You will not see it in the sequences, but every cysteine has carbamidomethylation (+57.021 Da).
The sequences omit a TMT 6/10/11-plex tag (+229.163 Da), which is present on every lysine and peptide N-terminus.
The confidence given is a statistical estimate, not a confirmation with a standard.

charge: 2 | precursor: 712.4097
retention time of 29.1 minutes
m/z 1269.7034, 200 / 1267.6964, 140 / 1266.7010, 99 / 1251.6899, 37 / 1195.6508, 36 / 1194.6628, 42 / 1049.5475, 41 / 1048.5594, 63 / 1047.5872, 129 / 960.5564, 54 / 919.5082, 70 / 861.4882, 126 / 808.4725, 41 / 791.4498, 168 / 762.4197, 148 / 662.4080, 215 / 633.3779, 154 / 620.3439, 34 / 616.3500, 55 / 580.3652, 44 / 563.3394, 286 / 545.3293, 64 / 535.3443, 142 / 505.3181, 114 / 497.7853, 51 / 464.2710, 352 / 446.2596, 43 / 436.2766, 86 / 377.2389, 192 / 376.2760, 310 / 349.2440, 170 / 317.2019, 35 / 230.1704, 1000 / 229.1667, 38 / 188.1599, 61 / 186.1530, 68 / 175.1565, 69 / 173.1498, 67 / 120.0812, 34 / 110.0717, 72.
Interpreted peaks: 376.2760 y1, 505.3181 y2, 633.3779 y3, 762.4197 y4, 861.4882 y5, 960.5564 y6, 1047.5872 y7, 377.2389 b1, 464.2710 b2, 563.3394 b3, 662.4080 b4, 791.4498 b5, 919.5082 b6, 1048.5594 b7, 616.3500 y3-NH3, 446.2596 b2-H2O, 545.3293 b3-H2O, 349.2440 a1, 436.2766 a2, 535.3443 a3, 120.0812 F immonium, 230.1704 intact tag
Best hit: FSVVEQEK
Confidence in the match: 99%
Monoisotopic mass: 1422.8124 Da
Precursor mass error: -5.3 ppm
Share of listed intensity explained: 77%
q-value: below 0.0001
Protein's organism: Danio rerio
Neutral mass: 1422.805 Da
Order taken from the database: none

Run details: Organism of origin: Danio rerio. The sample: material: testis; time: 21 days exposure. The protease here was trypsin. Data acquired on Q Exactive.